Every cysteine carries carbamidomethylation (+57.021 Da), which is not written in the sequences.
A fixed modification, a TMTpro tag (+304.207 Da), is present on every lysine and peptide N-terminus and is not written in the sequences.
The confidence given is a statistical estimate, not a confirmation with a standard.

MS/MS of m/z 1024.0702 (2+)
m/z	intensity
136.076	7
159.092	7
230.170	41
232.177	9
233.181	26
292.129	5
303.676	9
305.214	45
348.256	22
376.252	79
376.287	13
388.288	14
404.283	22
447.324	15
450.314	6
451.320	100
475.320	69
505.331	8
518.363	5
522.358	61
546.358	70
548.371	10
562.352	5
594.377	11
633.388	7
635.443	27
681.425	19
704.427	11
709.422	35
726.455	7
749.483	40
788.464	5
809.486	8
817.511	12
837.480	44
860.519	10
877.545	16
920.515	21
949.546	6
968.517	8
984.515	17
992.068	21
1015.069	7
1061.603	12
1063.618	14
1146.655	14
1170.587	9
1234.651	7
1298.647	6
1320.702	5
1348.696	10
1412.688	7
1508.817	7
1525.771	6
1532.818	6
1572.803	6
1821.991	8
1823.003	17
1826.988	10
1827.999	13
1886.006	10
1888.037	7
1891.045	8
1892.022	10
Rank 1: AVAYQM[Oxidation]WQNLAK
Confidence: 99%
PTMs: oxidation on M6
Molecular formula: C81[13C]14H149N19[15N]4O24S
Theoretical neutral mass: 2046.1218 Da
Matched intensity: 72%
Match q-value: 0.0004
Protein's organism: Homo sapiens
Measured neutral mass: 2046.126 Da
Residues whose order the peaks leave open: none
Fragment ions:
y1 +K 451.320
y2 +A 522.358
y3 +L 635.443
y4 +N 749.483
y5 +Q 877.545
y6 +W 1063.618
y10 1572.803
b1 +A 376.252
b2 +V 475.320
b3 +A 546.358
b4 +Y 709.422
b5 +Q 837.480
b6 +M[Oxidation] 984.515
b7 +W 1170.587
b8 +Q 1298.647
b9 +N 1412.688
b10 +L 1525.771
y2-NH3 505.331
y5-NH3 860.519
y7-CH4SO 1146.655
y10-CH4SO 1508.817
b6-CH4SO 920.515
b8-CH4SO 1234.651
b9-CH4SO 1348.696
b11-CH4SO 1532.818
a1 348.256
a2 447.324
a3 518.363
a4 681.425
a5 809.486
prec-CH4SO 2+ 992.068
prec-H2O 2+ 1015.069
YQ internal 292.129
imm. Y 136.076
imm. W 159.092
tag ion 305.214

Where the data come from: Taxonomy: Homo sapiens. The sample: material: cells; health: childhood B cell precursor acute lymphoblastic leukemia; extract: soluble protein after heat treatment; fraction: 56. Proteolysis: trypsin. Measured on Q Exactive HF (HCD).